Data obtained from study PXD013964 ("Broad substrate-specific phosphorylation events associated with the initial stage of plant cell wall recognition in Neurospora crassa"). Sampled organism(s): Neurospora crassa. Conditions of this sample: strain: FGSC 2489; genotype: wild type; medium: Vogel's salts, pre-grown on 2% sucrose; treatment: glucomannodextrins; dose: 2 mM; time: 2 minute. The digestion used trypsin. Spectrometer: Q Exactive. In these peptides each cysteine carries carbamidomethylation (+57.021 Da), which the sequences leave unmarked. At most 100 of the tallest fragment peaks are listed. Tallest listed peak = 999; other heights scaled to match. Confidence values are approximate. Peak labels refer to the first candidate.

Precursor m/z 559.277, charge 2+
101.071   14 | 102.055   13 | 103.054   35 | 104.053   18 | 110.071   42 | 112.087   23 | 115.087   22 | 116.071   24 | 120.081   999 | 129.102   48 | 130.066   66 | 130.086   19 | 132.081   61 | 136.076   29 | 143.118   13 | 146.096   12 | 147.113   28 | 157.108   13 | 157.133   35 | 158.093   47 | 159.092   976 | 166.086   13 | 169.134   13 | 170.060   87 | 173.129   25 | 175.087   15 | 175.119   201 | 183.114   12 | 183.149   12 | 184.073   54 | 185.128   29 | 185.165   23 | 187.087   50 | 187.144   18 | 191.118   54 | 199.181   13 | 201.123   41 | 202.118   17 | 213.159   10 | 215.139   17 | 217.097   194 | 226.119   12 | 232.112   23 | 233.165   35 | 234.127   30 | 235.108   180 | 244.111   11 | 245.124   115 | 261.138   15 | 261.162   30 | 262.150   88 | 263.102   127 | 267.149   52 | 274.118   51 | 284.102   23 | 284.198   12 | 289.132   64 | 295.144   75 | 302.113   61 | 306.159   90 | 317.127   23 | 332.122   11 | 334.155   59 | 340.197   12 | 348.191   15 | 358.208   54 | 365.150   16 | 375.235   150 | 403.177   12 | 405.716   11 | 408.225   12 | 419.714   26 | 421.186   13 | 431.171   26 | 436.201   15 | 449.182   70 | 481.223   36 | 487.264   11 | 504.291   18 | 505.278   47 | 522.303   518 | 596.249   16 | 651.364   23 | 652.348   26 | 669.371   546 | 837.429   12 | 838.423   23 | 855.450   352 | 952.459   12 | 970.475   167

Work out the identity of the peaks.
y1 = 175.119, y2 = 262.150, y3 = 375.235, y4 = 522.303, y5 = 669.371, y6 = 855.450, y7 = 970.475, b2 = 263.102, b3 = 449.182, b4 = 596.249, y1-H2O = 157.108, y1-NH3 = 158.093, y2-NH3 = 245.124, y3-NH3 = 358.208, y4-H2O = 504.291, y4-NH3 = 505.278, y5-H2O = 651.364, y5-NH3 = 652.348, y6-NH3 = 838.423, y6-NH3²⁺ = 419.714, y7-H2O = 952.459, b3-H2O = 431.171, a2 = 235.108, a3 = 421.186, internal LS-CO = 173.129, internal LS-H2O = 183.114, internal LS = 201.123, internal FF-CO = 267.149, internal DW-CO = 274.118, internal FF = 295.144, internal DW = 302.113, internal WF-CO = 306.159, internal WF = 334.155, internal FLS = 348.191, internal FFL = 408.225, internal WFF = 481.223, Imm-R-NH3 = 112.087, Imm-F = 120.081, Imm-W = 159.092

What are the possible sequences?
FDWFFLSR (prob. 0.99)

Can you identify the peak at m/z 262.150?
m/z 262.150 is labelled y2, which refers to the last 2 residues (SR), charge 1+.

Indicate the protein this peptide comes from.
Chromatin remodelling complex ATPase chain ISW1 (crf4-1, Q7RXH5), residues 1005 to 1012.

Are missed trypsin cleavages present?
The peptide contains none.